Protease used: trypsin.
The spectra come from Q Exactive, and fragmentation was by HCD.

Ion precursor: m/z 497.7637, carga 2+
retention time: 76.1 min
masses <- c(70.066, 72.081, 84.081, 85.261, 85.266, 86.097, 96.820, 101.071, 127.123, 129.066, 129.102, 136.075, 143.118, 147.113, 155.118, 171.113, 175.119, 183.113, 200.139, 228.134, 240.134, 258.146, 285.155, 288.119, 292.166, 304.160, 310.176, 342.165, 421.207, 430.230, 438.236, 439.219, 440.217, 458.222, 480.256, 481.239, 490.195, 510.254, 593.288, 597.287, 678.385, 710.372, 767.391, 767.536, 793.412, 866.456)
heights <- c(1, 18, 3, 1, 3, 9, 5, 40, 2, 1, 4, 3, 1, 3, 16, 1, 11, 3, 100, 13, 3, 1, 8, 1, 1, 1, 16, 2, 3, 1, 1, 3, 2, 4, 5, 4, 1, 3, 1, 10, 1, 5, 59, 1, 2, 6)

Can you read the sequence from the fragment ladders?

With a charge of 2+, the precursor at m/z 497.7637 amounts to 993.513 Da as a neutral molecule.

y ladder (C-terminus first), start = water + proton (19.018):
y1 147.113: +128.095 = K
y2 310.176: +163.063 = Y
y3 439.219: +129.043 = E
y4 510.254: +71.035 = A
y5 597.287: +87.033 = S
y6 710.372: +113.085 = L/I
y7 767.391: +57.019 = G
y8 866.456: +99.065 = V
Between the last y ion and the whole peptide (MH+): 128.06 = A with the terminal +57.02

b ladder, read from the N-terminal end, beginning with a proton (1.007):
b1 129.066: +128.059 = A with the terminal +57.02
b2 228.134: +99.068 = V
b3 285.155: +57.021 = G

Spectrum assigned to (cam)-AVGLSAEYK (calc. 993.513 Da). Telling L from I takes more than these masses.

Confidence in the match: 0.85
Labelled peaks:
147.113 → y1
310.176 → y2
439.219 → y3
510.254 → y4
597.287 → y5
710.372 → y6
767.391 → y7
866.456 → y8
129.066 → b1
228.134 → b2
285.155 → b3
129.102 → y1-H2O
292.166 → y2-H2O
421.207 → y3-H2O
101.071 → a1
200.139 → a2
143.118 → GL-CO internal
171.113 → GL internal
240.134 → GLS-H2O internal
258.146 → GLS internal
288.119 → SAE internal
72.081 → imm V
84.081 → imm K-NH3
86.097 → imm L/I
136.075 → imm Y